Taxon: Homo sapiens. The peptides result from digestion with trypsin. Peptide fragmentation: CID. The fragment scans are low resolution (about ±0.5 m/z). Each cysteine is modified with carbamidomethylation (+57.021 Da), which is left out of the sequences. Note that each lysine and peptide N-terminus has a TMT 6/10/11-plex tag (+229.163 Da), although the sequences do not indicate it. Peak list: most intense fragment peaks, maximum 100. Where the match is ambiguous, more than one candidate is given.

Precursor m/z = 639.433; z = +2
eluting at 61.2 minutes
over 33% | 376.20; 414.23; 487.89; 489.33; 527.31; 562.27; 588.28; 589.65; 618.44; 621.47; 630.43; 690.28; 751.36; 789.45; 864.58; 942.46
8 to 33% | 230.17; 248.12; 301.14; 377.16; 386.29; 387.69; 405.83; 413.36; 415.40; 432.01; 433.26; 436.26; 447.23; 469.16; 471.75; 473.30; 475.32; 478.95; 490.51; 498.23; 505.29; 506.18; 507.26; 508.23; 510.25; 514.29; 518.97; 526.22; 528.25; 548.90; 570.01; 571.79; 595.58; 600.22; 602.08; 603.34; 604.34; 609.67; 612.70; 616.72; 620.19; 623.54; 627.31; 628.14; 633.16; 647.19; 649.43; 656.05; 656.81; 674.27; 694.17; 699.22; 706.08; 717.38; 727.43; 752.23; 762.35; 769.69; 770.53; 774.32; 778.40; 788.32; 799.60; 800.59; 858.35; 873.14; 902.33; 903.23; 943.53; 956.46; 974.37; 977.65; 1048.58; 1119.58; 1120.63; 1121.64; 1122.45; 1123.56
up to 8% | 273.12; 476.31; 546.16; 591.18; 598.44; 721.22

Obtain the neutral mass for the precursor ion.
That works out to 1276.851 Da: (m/z − 1.00728) × 2.

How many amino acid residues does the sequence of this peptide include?
7 residues.

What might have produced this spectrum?
AIIYVIK (very strong)

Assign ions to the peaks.
273.12,a1
301.14,b1
376.20,y1
377.16,y1+i
386.29,a2
414.23,b2
415.40,b2+i
489.33,y2
490.51,y2+i
527.31,b3
528.25,b3+i
588.28,y3
630.43,parent-18^2
690.28,b4
751.36,y4
752.23,y4+i
789.45,b5
864.58,y5
977.65,y6

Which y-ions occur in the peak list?
y1, y2, y3, y4, y5 and y6.

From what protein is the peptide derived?
Abl interactor 1 (ABI1, Q8IZP0), residues 471 to 477 (not unique: other genes encoding it, 1).

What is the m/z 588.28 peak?
Ion y3 is the peak at m/z 588.28: the last 3 residues (VIK), charge 1+.

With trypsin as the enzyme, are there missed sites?
None.